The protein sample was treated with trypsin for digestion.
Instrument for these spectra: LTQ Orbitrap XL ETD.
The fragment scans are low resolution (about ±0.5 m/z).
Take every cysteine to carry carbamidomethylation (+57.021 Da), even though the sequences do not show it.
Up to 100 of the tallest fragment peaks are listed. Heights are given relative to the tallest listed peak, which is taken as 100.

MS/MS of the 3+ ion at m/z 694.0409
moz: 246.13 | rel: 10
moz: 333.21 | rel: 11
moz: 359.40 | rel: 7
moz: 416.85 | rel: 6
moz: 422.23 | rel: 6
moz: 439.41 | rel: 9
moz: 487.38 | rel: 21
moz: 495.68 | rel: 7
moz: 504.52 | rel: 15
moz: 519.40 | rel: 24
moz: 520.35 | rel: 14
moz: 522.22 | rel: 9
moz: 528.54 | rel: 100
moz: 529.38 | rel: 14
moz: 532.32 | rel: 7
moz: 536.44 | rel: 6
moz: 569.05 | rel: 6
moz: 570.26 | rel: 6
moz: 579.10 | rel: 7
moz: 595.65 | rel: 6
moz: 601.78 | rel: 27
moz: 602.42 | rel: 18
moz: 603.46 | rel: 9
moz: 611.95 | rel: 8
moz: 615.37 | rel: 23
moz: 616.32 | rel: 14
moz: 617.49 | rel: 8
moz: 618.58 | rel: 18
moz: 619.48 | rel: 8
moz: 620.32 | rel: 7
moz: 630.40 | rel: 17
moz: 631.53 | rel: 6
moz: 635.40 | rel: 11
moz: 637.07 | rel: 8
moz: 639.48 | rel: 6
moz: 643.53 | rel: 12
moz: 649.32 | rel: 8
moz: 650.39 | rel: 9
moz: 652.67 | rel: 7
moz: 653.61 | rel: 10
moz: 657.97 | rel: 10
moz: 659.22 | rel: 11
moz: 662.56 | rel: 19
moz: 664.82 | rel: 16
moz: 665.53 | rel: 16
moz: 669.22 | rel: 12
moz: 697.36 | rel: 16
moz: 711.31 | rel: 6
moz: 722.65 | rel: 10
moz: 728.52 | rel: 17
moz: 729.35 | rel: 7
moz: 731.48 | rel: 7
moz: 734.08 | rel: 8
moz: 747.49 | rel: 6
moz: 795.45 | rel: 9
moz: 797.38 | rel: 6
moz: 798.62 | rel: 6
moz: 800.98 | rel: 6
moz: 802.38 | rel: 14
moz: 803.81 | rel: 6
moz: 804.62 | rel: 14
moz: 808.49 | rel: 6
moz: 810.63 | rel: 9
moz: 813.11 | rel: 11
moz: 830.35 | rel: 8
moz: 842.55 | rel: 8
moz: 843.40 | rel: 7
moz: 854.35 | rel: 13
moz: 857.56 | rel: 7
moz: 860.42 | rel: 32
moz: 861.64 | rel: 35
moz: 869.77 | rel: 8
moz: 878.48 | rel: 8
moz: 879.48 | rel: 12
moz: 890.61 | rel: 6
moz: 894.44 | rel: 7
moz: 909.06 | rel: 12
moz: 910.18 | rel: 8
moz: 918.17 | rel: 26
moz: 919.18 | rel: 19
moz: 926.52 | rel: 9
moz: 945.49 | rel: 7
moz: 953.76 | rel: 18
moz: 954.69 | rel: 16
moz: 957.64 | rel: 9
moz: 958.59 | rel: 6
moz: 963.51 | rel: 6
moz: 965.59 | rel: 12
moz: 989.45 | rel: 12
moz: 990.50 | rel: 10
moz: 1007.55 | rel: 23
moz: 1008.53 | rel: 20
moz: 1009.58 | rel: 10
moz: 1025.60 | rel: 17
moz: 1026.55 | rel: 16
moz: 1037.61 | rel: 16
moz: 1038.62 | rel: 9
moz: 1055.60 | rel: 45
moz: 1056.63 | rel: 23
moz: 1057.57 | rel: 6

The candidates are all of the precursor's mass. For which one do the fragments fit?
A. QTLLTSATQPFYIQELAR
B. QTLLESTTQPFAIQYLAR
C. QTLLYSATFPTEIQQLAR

C.

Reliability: 0.99
Ion assignments:
y2: 246.13
y3: 359.40
y4: 487.38
y5: 615.37
y6: 728.52
y7: 857.56
y9: 1055.60
y9(2+): 528.54
y13(2+): 731.48
y14(2+): 813.11
b8: 878.48
b9: 1025.60
b15(2+): 861.64
b16(2+): 918.17
b17(2+): 953.76
b9-H2O: 1007.55
b8-H2O or y15-H2O(2+): 860.42
y6 13C: 729.35
y9 13C: 1056.63